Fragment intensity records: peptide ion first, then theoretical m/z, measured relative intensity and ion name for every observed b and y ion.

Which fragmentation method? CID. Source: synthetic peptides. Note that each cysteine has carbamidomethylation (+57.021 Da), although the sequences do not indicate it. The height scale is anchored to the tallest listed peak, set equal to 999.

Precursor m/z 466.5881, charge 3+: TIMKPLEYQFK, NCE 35
(215.139 : 360)(b2) (407.231 : 40)(b7++) (526.792 : 40)(y8++) (585.303 : 80)(y4)
(592.313 : 999)(y9++) (648.855 : 160)(y10++) (714.346 : 40)(y5) (924.483 : 240)(y7)

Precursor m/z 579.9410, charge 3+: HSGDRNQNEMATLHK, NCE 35
(225.098 : 100)(b2) (284.172 : 33)(y2) (398.178 : 33)(b7++) (455.200 : 33)(b8++)
(472.237 : 33)(y8++) (519.721 : 100)(b9++) (536.266 : 67)(y9++) (553.248 : 133)(b5)
(569.341 : 999)(y5) (585.241 : 67)(b10++) (620.760 : 33)(b11++) (671.338 : 233)(y11++)
(700.381 : 67)(y6) (727.826 : 333)(b13++) (728.852 : 100)(y12++) (757.362 : 466)(y13++)
(795.349 : 67)(b7) (796.355 : 366)(b14++) (800.878 : 766)(y14++)

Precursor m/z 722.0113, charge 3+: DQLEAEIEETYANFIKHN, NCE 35
(244.093 : 80)(b2) (357.177 : 30)(b3) (486.219 : 20)(b4) (683.325 : 50)(y11++)
(739.867 : 70)(y12++) (804.389 : 70)(y13++) (839.907 : 380)(y14++) (904.429 : 589)(y15++)
(960.971 : 999)(y16++)

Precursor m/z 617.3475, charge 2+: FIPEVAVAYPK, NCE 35
(261.160 : 60)(b2) (407.229 : 80)(y3) (487.255 : 999)(b4) (648.372 : 10)(y6)
(827.466 : 90)(b8) (973.535 : 320)(y9) (990.529 : 30)(b9)

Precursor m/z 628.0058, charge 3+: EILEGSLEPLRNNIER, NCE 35
(243.134 : 90)(b2) (401.220 : 10)(y6++) (485.261 : 10)(b4) (506.288 : 240)(y8++)
(570.810 : 210)(y9++) (619.343 : 90)(b11++) (670.868 : 120)(y11++) (699.378 : 999)(y12++)
(763.900 : 480)(y13++) (820.442 : 380)(y14++) (854.449 : 20)(b15++)

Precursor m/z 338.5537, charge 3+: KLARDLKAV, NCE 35
(189.123 : 69)(y2) (317.218 : 207)(y3) (386.737 : 379)(y7++) (413.269 : 69)(b7++)
(430.302 : 34)(y4) (443.279 : 999)(y8++)

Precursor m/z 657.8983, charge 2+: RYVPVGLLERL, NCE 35
(288.203 : 363)(y2) (419.240 : 272)(b3) (592.351 : 999)(b10++) (615.361 : 272)(b5)
(672.383 : 272)(b6) (700.435 : 91)(y6) (785.467 : 545)(b7) (896.556 : 726)(y8)
(898.551 : 363)(b8) (995.625 : 272)(y9) (1027.594 : 818)(b9) (1158.688 : 454)(y10)

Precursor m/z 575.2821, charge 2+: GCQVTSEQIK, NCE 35
(218.059 : 150)(b2) (260.197 : 50)(y2) (346.118 : 200)(b3) (353.193 : 10)(y6++)
(388.255 : 80)(y3) (445.186 : 420)(b4) (466.756 : 170)(y8++) (517.298 : 180)(y4)
(546.234 : 200)(b5) (604.330 : 390)(y5) (633.266 : 80)(b6) (705.378 : 999)(y6)
(762.309 : 60)(b7) (804.446 : 480)(y7) (890.367 : 70)(b8) (932.505 : 440)(y8)
(1003.451 : 250)(b9)

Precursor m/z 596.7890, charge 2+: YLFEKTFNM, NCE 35
(264.101 : 50)(y2) (277.155 : 340)(b2) (391.708 : 20)(b6++) (411.170 : 20)(y3)
(424.223 : 60)(b3) (458.715 : 100)(y7++) (465.242 : 20)(b7++) (512.217 : 40)(y4)
(515.257 : 20)(y8++) (522.263 : 70)(b8++) (553.266 : 80)(b4) (640.312 : 110)(y5)
(681.361 : 30)(b5) (769.355 : 210)(y6) (782.408 : 30)(b6) (916.423 : 999)(y7)
(929.477 : 80)(b7) (1029.507 : 30)(y8) (1043.520 : 100)(b8)

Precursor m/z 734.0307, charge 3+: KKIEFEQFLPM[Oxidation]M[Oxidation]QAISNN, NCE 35
(247.104 : 22)(y2) (334.136 : 77)(y3) (370.281 : 11)(b3) (388.221 : 11)(b6++)
(447.220 : 22)(y4) (452.250 : 55)(b7++) (499.324 : 33)(b4) (518.257 : 33)(y5)
(525.785 : 241)(b8++) (582.327 : 999)(b9++) (630.853 : 33)(b10++) (646.315 : 77)(y6)
(704.371 : 88)(b11++) (775.435 : 55)(b6) (793.351 : 22)(y7) (841.918 : 66)(b13++)
(877.436 : 176)(b14++) (903.493 : 44)(b7) (933.978 : 999)(b15++) (940.386 : 11)(y8)
(977.494 : 318)(b16++) (1034.516 : 549)(b17++) (1036.495 : 33)(y17++) (1037.439 : 746)(y9)
(1050.562 : 33)(b8) (1150.523 : 88)(y10) (1163.646 : 33)(b9) (1297.592 : 22)(y11)